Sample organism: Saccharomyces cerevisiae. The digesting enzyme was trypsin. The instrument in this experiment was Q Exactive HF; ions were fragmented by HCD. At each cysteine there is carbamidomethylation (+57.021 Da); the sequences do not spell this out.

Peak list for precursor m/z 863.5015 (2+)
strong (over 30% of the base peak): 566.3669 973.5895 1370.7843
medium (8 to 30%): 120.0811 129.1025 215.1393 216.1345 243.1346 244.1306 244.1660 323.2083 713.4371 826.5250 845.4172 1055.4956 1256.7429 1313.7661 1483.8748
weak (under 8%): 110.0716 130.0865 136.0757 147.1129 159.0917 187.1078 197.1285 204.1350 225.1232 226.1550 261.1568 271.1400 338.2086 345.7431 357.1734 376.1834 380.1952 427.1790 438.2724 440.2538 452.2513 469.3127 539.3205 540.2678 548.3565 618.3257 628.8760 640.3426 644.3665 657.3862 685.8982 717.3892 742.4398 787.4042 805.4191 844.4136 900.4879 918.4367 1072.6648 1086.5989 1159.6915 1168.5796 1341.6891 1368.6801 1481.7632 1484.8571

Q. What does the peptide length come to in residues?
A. Residues: 16.

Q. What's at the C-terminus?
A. Lysine, i.e. K.

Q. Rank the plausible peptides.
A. {"ELLGGPSVFIFPPKPK": "99%"}

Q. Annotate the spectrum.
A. y1 (147.1129), y2 (244.1660), y4 (469.3127), y5 (566.3669), y6 (713.4371), y7 (826.5250), y8 (973.5895), y9 (1072.6648), y10 (1159.6915), y11 (1256.7429), y11^2 (628.8760), y12 (1313.7661), y12^2 (657.3862), y13 (1370.7843), y13^2 (685.8982), y14 (1483.8748), y14^2 (742.4398), b2 (243.1346), b9 (900.4879), y1-18 (129.1025), y1-17 (130.0865), y2-18 (226.1550), b2-18 (225.1232), b3-18 (338.2086), b5-18 (452.2513), a2 (215.1393), int SV (187.1078), int PPK (323.2083), imm F (120.0811)

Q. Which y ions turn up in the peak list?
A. y1, y2, y4, y5, y6, y7, y8, y9, y10, y11, y12, y13 and y14.